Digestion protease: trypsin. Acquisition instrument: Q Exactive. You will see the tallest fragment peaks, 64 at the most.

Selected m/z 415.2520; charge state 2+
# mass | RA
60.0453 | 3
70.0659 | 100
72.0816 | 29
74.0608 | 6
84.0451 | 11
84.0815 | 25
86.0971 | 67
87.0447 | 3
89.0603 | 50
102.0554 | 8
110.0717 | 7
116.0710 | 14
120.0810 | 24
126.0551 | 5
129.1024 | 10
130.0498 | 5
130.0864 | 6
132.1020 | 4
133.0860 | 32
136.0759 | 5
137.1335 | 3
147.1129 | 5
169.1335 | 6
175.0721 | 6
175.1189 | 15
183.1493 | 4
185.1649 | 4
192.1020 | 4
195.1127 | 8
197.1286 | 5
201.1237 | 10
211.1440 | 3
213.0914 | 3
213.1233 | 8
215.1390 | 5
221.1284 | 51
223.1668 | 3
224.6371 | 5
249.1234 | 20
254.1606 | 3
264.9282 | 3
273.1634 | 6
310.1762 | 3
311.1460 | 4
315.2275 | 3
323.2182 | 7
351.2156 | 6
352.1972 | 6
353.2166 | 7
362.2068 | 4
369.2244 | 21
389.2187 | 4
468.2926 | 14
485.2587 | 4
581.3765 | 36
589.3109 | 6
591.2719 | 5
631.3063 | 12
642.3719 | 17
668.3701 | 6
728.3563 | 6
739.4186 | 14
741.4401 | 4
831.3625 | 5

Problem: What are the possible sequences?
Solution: TFLVPPR [fairly confident, 90%]

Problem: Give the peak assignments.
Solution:
175.1189	y1
369.2244	y3
468.2926	y4
581.3765	y5
249.1234	b2
362.2068	b3
254.1606	y2-H2O
351.2156	y3-H2O
352.1972	y3-NH3
74.0608	a1
221.1284	a2
169.1335	internal-VP-CO
195.1127	internal-PP
197.1286	internal-VP
70.0659	P immonium
72.0816	V immonium
86.0971	L/I immonium
120.0810	F immonium

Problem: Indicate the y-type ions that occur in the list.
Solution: y1, y3, y4 and y5.

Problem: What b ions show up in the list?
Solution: b2 and b3.

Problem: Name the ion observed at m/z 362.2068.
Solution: m/z 362.2068 is due to b3, that is, the first 3 residues (TFL), charge 1+.

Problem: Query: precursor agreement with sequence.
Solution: A theoretical m/z of 415.2502 puts the error at +4.4 ppm.